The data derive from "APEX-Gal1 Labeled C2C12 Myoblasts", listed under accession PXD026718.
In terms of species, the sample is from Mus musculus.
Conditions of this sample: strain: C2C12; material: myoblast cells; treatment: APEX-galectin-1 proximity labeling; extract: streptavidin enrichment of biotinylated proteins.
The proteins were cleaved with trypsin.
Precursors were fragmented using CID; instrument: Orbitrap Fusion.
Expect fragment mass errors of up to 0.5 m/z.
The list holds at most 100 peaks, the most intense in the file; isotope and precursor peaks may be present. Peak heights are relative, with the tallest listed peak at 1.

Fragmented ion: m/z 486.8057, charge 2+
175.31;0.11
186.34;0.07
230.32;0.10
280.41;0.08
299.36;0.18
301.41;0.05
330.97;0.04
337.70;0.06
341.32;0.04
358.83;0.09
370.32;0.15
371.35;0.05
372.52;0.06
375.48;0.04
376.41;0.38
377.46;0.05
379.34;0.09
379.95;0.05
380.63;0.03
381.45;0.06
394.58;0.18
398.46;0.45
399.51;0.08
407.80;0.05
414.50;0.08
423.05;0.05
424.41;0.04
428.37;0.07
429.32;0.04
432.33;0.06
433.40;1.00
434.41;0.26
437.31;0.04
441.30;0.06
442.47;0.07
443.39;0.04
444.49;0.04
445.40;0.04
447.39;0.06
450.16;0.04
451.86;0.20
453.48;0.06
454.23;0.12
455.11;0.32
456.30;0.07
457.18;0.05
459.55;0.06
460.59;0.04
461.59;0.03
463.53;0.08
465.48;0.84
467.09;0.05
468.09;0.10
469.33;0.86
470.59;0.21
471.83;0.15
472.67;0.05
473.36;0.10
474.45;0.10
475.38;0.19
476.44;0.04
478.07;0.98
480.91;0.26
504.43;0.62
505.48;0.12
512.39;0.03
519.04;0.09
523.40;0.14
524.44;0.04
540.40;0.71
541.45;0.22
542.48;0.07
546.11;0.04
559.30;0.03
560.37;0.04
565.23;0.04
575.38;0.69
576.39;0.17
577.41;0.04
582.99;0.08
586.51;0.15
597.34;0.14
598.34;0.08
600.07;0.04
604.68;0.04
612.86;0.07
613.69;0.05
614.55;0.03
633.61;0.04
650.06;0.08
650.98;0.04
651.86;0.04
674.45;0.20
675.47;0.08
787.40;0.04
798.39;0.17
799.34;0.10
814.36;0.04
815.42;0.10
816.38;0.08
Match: GQLVAAGK[TMT6plex] [very strong, 98%]
PTMs: a TMT 6/10/11-plex tag on K8 | Formula: C40[13C]4H78N11[15N]O12 | Calculated mass: 971.5967 Da | Precursor mass error: +0.2 ppm | Matched intensity: 54% | Bond coverage: 6 of 7 | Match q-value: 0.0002 | Source protein: CD109 antigen (Cd109, Q8R422) | Location: 506-513
Fragment annotation:
* 299.36 = b3
* 370.32 = a4
* 376.41 = y1
* 377.46 = y1 isotope
* 394.58 = y6++
* 398.46 = b4
* 399.51 = b4 isotope
* 433.40 = y2
* 434.41 = y2 isotope
* 469.33 = b5
* 478.07 = precursor-H2O++
* 504.43 = y3
* 505.48 = y3 isotope
* 523.40 = b6-NH3
* 524.44 = b6-NH3 isotope
* 540.40 = b6
* 541.45 = b6 isotope
* 575.38 = y4
* 576.39 = y4 isotope
* 597.34 = b7
* 674.45 = y5
* 675.47 = y5 isotope